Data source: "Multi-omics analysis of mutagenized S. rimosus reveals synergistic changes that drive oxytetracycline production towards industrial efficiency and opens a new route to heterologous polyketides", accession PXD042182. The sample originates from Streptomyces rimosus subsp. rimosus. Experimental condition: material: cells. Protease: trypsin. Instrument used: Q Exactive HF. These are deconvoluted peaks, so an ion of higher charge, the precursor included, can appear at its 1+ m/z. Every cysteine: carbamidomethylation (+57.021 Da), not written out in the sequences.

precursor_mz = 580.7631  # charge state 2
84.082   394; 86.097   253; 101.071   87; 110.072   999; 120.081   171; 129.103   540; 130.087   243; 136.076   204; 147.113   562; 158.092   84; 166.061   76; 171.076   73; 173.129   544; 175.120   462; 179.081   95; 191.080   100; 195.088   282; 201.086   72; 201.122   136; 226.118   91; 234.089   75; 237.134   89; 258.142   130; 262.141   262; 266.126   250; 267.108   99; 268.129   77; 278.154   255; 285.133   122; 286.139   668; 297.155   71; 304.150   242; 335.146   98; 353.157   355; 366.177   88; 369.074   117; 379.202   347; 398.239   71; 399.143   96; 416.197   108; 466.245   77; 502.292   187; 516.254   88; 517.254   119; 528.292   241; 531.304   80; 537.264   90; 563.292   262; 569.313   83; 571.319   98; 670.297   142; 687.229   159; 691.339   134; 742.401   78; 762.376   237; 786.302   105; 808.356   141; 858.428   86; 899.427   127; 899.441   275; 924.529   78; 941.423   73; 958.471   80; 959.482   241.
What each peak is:
m/z 84.082: immonium K-NH3
m/z 86.097: immonium L/I
m/z 110.072: immonium H
m/z 129.103: y(1)-H2O
m/z 130.087: y(1)-NH3
m/z 147.113: y(1)
m/z 234.089: a(2)
m/z 262.141: y(2)
m/z 266.126: internal HAG
m/z 399.143: b(3)
m/z 687.229: b(6)
m/z 691.339: y(6)
m/z 762.376: y(7)
m/z 786.302: b(7)
m/z 899.441: y(8)
Putative IDs: {"CTHAGCVLDK": "99%"}
Modifications: only the fixed ones
Monoisotopic mass: 1159.5114 Da
Precursor error: +0.2 ppm
Protein match: Cytochrome bc1 complex Rieske iron-sulfur subunit (petC1, A0ABY3ZA66)
Residues: 81-90